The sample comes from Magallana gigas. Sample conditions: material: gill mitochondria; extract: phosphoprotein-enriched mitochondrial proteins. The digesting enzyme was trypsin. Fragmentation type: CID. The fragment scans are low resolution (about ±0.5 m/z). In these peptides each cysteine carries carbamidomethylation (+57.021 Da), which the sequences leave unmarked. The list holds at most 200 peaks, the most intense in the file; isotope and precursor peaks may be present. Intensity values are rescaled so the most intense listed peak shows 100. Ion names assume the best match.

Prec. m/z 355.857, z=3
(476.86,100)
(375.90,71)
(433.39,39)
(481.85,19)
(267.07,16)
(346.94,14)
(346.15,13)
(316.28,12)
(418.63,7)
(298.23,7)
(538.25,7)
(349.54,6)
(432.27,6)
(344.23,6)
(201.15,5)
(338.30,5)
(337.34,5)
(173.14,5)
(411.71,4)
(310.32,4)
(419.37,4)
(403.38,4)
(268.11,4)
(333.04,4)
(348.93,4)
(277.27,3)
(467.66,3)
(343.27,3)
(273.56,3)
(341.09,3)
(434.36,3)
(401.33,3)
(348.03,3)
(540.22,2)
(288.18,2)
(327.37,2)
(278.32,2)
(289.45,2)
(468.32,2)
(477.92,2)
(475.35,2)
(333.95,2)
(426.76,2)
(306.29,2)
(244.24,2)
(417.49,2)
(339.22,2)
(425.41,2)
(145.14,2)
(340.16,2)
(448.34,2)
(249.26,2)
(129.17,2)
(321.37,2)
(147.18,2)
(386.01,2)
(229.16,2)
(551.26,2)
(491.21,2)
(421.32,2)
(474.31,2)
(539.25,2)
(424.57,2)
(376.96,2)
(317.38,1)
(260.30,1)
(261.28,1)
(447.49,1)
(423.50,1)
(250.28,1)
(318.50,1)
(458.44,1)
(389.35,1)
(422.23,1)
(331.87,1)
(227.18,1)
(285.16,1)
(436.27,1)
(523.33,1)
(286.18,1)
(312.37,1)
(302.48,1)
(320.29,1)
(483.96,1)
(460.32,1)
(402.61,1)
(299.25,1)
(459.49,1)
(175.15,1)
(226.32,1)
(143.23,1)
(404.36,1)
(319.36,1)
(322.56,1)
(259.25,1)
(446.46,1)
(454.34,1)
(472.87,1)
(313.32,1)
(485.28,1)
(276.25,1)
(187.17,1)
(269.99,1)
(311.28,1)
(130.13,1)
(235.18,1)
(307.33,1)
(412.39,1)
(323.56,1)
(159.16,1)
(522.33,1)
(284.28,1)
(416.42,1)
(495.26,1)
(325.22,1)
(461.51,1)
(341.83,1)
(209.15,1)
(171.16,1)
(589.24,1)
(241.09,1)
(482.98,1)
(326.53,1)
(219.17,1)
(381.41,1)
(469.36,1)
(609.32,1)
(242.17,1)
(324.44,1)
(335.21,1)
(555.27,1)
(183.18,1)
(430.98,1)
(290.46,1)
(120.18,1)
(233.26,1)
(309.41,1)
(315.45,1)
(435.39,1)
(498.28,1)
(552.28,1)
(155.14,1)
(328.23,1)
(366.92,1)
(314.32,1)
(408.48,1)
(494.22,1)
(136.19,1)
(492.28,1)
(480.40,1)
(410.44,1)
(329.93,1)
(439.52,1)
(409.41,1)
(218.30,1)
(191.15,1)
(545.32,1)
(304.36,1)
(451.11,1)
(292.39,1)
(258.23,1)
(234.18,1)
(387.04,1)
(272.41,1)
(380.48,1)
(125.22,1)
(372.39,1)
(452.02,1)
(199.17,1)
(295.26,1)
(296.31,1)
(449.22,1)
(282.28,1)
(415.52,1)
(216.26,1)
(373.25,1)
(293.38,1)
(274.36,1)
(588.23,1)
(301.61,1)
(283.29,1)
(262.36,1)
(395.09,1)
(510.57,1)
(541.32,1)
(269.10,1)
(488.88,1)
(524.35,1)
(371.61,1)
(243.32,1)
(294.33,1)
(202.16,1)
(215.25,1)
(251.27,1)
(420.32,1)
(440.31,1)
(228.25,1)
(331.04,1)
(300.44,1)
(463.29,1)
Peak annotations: y2 = 288.18, b3 = 346.94, y4²⁺ or b5²⁺ = 267.07
Call: MKSSVMNLR 85%
Mods: none
Monoisotopic mass: 1064.5471 Da
Share of listed intensity explained: 6%
Backbone bonds with an ion: 2 of 8
Protein: Uncharacterized protein (A0A8W8JBM2)
Taxon: Magallana gigas
Stretches of unproven order: M1-S3, S4-N7, L8-R9